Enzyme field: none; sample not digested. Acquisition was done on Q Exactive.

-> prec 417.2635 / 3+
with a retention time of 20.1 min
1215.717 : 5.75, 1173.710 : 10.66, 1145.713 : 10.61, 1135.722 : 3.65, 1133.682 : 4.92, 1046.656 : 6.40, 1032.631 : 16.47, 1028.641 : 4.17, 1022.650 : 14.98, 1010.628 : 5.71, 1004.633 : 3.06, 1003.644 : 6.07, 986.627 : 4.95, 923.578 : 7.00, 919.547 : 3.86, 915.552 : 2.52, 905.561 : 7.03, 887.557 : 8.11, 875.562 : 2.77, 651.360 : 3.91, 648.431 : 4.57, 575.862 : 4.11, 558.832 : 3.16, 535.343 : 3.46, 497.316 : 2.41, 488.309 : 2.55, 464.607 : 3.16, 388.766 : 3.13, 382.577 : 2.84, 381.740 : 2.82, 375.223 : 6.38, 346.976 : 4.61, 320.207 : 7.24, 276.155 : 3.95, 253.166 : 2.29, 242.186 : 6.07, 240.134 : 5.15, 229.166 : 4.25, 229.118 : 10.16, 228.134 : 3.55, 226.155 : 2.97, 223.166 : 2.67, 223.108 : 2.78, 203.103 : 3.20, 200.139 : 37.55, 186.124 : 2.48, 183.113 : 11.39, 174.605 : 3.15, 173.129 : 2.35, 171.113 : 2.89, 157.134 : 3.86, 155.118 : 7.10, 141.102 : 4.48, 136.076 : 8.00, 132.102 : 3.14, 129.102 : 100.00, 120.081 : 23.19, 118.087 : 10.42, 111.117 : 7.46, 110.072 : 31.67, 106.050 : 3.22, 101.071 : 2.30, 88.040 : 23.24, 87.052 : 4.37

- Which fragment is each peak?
  y1 at 118.087, y3 at 375.223, y4 at 488.309, y8 at 1022.650, y9 at 1135.722, b2 at 228.134, b4 at 497.316, b6++ at 381.740, b7 at 875.562, b8 at 1003.644, y2-H2O at 229.118, y8-H2O at 1004.633, b8-NH3 at 986.627, a2 at 200.139, IRHK internal at 535.343, imm H at 110.072

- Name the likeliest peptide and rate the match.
  NLIRHKLKEV
Confidence: very strong
Could also be: -

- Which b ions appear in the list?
  b2, b4, b6, b7 and b8.

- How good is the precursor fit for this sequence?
  Calculated m/z 417.2628 implies an error of +1.6 ppm.

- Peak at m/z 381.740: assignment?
  m/z 381.740 is labelled b6++, which refers to the first 6 residues (NLIRHK), charge 2+.

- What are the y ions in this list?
  y1, y3, y4, y8 and y9.